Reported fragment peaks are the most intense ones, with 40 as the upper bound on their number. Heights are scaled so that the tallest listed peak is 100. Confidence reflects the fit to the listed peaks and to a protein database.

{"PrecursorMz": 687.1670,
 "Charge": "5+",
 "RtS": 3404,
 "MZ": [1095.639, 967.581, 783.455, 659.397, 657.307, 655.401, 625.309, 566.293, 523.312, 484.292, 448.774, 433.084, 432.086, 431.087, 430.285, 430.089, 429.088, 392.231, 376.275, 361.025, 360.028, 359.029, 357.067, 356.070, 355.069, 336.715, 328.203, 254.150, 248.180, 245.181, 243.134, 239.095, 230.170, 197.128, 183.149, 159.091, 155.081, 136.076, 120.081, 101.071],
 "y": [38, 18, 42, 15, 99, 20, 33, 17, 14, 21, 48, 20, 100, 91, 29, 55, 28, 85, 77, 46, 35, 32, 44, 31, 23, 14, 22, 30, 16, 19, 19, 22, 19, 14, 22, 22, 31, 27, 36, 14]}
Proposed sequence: [TMT6plex]-VTPQQLAQPLGSGATVLEVPGVFDDC[Carbamidomethyl]M[Oxidation]K[TMT6plex] (high, 90%)
Mass error: +3.0 ppm; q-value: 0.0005; Organism: Oceanidesulfovibrio marinus; Observed mass: 3430.799 Da
Marked peaks: 376.275 is y1, 523.312 is y2, 657.307 is y9++, 430.285 is b2, 655.401 is b4, 783.455 is b5, 967.581 is b7, 1095.639 is b8, 625.309 is y9-CH4SO++, 254.150 is int(VPG), 101.071 is immonium Q, 120.081 is immonium F, 230.170 is cleaved tag

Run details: Origin (species): Oceanidesulfovibrio marinus. Conditions of this sample: run type: fraction series; strain: CS1; material: cells. Proteins were proteolysed with trypsin. The instrument was Q Exactive Plus, and the fragmentation method was HCD.